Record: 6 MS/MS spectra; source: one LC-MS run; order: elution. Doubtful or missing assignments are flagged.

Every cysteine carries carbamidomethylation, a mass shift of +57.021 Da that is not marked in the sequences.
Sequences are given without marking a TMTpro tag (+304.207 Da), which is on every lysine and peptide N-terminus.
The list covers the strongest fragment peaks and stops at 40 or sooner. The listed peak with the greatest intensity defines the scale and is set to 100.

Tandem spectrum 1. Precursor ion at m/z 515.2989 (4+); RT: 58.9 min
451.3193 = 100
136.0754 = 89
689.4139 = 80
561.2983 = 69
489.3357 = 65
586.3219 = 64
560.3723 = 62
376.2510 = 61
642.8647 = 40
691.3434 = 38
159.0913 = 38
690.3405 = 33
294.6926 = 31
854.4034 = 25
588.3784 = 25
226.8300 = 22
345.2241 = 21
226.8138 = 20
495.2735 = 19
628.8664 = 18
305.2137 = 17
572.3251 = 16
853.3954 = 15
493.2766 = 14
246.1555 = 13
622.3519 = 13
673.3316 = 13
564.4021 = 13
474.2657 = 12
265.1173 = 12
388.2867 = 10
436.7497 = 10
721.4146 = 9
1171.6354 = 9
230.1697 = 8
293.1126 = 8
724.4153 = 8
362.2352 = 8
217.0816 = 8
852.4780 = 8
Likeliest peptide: AQRPDT(fo)VALWHK
Assignment confidence: 85%
Close rivals: n/a
Peaks accounted for:
* 451.32 = y_1
* 588.38 = y_2
* 294.69 = y_2^2
* 376.25 = b_1
* 436.75 = b_5^2
* 1171.64 = b_8
* 586.32 = b_8^2
* 642.86 = b_9^2
* 159.09 = immonium W
* 305.21 = whole tag

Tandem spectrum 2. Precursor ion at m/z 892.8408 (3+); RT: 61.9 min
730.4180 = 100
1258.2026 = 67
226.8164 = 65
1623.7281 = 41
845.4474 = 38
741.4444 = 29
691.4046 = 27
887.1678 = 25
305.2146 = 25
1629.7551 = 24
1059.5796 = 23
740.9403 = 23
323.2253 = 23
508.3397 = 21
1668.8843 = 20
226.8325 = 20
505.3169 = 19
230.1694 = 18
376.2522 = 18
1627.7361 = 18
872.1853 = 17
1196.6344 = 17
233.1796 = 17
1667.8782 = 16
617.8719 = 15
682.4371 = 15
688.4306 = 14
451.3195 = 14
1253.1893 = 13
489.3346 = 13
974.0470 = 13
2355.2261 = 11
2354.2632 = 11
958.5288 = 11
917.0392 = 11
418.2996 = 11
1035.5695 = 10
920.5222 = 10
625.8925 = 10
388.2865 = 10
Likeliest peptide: SAGGKPQFVHTLN(deam)GSALAVGR
Assignment confidence: 90%
Close rivals: n/a
Peaks accounted for:
* 730.42 = y_8
* 845.45 = y_9
* 958.53 = y_10
* 1059.58 = y_11
* 1196.63 = y_12
* 1667.88 = y_16
* 505.32 = b_5^2
* 617.87 = b_7^2
* 691.40 = b_8^2
* 740.94 = b_9^2
* 974.05 = b_13^2
* 887.17 = parent-NH3^3
* 305.21 = whole tag
* 741.44 = b_9^2 iso1
* 1668.88 = y_16 iso1

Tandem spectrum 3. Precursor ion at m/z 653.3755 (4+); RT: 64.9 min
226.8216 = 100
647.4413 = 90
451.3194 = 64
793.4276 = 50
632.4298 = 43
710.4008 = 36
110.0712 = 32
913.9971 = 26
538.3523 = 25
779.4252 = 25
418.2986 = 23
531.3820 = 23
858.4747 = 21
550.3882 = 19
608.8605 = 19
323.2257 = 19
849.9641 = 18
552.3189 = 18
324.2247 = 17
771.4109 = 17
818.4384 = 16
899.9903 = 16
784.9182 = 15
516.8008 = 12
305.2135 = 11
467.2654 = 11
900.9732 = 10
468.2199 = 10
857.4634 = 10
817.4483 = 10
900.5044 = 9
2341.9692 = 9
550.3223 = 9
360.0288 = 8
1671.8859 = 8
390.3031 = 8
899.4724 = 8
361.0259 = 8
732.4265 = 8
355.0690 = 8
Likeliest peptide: RNMINVALN(-nh3)NGTLQHPVK
Assignment confidence: 35%
Close rivals: RNMINVALNN(-nh3)GTLQHPVK, 35%
Peaks accounted for (first sequence):
* 451.32 = y_1
* 550.39 = y_2
* 647.44 = y_3
* 324.22 = y_3^2
* 467.27 = b_5^2
* 516.80 = b_6^2
* 552.32 = b_7^2
* 608.86 = b_8^2
* 793.43 = b_12^2
* 849.96 = b_13^2
* 914.00 = b_14^2
* 784.92 = b_12-NH3^2
* 110.07 = immonium H
* 305.21 = whole tag

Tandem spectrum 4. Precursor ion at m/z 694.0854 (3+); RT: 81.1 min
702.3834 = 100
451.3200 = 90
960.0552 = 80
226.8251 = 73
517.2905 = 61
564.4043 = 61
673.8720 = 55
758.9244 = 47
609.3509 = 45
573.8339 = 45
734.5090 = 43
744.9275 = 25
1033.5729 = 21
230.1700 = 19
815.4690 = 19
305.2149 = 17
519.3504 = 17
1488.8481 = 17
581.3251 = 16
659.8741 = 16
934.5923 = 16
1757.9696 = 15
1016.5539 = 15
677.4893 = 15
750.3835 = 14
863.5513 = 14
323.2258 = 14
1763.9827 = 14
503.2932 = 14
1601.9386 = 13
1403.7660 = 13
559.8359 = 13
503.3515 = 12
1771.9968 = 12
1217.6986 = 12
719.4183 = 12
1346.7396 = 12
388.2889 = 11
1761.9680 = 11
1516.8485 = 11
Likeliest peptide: QLRD(-h2o)AEALYGLLK
Assignment confidence: 25%
Close rivals: QLRDAE(-h2o)ALYGLLK, 15%
Peaks accounted for (first sequence):
* 451.32 = y_1
* 564.40 = y_2
* 677.49 = y_3
* 734.51 = y_4
* 1346.74 = b_9
* 673.87 = b_9^2
* 1403.77 = b_10
* 702.38 = b_10^2
* 1516.85 = b_11
* 758.92 = b_11^2
* 815.47 = b_12^2
* 1488.85 = a_11
* 305.21 = whole tag

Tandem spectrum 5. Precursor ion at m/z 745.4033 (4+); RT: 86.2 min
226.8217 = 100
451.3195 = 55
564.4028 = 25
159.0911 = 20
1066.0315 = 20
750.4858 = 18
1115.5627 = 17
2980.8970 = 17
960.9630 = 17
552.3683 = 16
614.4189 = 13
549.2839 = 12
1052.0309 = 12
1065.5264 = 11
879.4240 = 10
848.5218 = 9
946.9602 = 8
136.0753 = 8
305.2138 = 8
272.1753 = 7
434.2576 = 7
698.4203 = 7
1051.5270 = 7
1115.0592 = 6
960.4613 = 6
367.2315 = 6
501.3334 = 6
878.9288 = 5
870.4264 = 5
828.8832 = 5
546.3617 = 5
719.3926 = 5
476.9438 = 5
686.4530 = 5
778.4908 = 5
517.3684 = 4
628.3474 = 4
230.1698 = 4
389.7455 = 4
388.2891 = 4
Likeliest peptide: EN(deam)GISYEFGRPNSYPLVWIK
Assignment confidence: 90%
Close rivals: n/a
Peaks accounted for:
* 451.32 = y_1
* 564.40 = y_2
* 750.49 = y_3
* 434.26 = b_1
* 549.28 = b_2
* 719.39 = b_4
* 878.93 = b_13^2
* 960.46 = b_14^2
* 1065.53 = b_16^2
* 1115.06 = b_17^2
* 367.23 = y_3-NH3^2
* 136.08 = immonium Y
* 159.09 = immonium W
* 305.21 = whole tag
* 879.42 = b_13^2 iso1
* 1066.03 = b_16^2 iso1

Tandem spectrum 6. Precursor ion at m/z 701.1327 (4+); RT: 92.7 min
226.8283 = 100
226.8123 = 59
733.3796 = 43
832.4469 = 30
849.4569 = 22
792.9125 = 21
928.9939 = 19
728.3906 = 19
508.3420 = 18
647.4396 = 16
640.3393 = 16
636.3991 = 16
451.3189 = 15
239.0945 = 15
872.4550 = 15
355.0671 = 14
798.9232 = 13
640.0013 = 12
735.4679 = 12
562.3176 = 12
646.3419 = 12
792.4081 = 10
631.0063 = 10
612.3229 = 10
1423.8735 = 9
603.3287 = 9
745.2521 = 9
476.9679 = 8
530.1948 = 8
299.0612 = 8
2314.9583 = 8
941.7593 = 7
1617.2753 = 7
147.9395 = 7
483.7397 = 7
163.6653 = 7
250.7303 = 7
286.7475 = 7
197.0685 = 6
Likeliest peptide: QEGNVILFIDELHTMVGAGK with a sodium ion in place of a proton (+21.982 Da) (unlocalised)
Assignment confidence: 90%
Close rivals: n/a
Peaks accounted for:
* 451.32 = y_1
* 508.34 = y_2
* 636.40 = y_4
* 735.47 = y_5
* 798.92 = y_12^2
* 872.46 = y_13^2
* 928.99 = y_14^2
* 728.39 = y_17^3
* 562.32 = b_2
* 733.38 = b_4
* 832.45 = b_5

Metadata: Protease used: trypsin. Instrument used: Orbitrap Fusion Lumos.